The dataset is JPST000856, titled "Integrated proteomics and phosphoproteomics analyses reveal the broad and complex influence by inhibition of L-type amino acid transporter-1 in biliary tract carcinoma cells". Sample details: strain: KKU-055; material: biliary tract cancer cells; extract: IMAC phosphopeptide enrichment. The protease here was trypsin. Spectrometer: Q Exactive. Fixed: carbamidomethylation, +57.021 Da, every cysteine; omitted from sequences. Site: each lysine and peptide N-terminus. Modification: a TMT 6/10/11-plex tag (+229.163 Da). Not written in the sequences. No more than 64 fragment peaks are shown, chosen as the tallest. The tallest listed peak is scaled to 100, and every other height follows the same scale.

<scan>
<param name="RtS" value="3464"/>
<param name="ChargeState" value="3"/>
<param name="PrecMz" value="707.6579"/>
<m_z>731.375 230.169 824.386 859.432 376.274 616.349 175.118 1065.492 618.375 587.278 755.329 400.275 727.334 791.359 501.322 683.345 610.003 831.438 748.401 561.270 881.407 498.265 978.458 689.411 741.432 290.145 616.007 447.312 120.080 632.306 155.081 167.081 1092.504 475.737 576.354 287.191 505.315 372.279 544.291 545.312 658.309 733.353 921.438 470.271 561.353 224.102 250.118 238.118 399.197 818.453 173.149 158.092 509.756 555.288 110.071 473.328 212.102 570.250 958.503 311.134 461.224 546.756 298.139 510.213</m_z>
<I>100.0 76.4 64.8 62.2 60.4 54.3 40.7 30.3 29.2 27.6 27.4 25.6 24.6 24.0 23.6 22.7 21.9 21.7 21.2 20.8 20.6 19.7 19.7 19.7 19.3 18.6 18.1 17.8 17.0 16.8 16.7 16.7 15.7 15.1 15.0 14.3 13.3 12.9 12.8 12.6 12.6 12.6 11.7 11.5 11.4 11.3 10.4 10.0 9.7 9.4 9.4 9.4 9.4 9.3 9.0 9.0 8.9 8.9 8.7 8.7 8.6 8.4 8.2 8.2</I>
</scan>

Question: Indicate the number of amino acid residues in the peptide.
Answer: Number of residues: 18.

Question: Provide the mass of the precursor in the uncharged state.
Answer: With 1.00728 as the proton mass, (m/z − 1.00728) × 3 = 2119.952 Da.

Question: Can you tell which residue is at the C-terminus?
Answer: Arginine (R)

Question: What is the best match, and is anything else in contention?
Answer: GLTDDQVSGPPS[+79.9663]APAEDR [0.99]

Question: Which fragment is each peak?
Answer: [(155.081, "int(GP)"), (158.092, "y1-NH3"), (175.118, "y1"), (230.169, "tag ion"), (287.191, "b1"), (290.145, "y2"), (298.139, "int(PAE)"), (372.279, "a2"), (400.275, "b2"), (461.224, "y9-H3PO4(2+)"), (473.328, "a3"), (501.322, "b3"), (510.213, "y9(2+)"), (570.250, "y5-NH3"), (587.278, "y5"), (616.349, "b4"), (658.309, "y6"), (727.334, "y7-H3PO4"), (731.375, "b5"), (824.386, "y8-H3PO4"), (831.438, "a6"), (859.432, "b6"), (921.438, "y9-H3PO4"), (958.503, "b7"), (978.458, "y10-H3PO4"), (1065.492, "y11-H3PO4")]